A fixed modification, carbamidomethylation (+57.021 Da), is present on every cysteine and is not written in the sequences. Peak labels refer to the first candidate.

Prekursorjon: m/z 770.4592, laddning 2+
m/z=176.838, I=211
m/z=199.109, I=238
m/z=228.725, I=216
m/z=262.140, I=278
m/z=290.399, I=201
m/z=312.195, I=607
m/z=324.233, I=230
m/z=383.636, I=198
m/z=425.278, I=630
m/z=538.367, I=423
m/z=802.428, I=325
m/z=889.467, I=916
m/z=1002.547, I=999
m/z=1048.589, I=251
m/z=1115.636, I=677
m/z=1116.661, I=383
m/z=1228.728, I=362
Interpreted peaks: 262.140 is y2+ | 802.428 is y8+ | 889.467 is y9+ | 1002.547 is y10+ | 1115.636 is y11+ | 1228.728 is y12+ | 199.109 is b2+ | 312.195 is b3+ | 425.278 is b4+ | 538.367 is b5+ | 324.233 is int PIL
First choice: TPILILSGLAGIEDK - firm, 99%
Molecular formula: C70H122N16O22
Share of listed intensity explained: 80%
Bond coverage: 7 of 14
Protein: Cell cycle response regulator CtrA (EHO51_01805, A0A3G8M359)
Location: 73-87
Organism: Methylocystis rosea
Neutral mass: 1538.904 Da

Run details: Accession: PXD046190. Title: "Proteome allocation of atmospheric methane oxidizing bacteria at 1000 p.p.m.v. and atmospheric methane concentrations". The study's record names Methylocystis rosea SV97 and Methylocapsa palsarum. Sample conditions: strain: MG08; material: cells from filter culture. Digestion: trypsin. Instrument: Orbitrap Exploris 480 (fragmentation by HCD).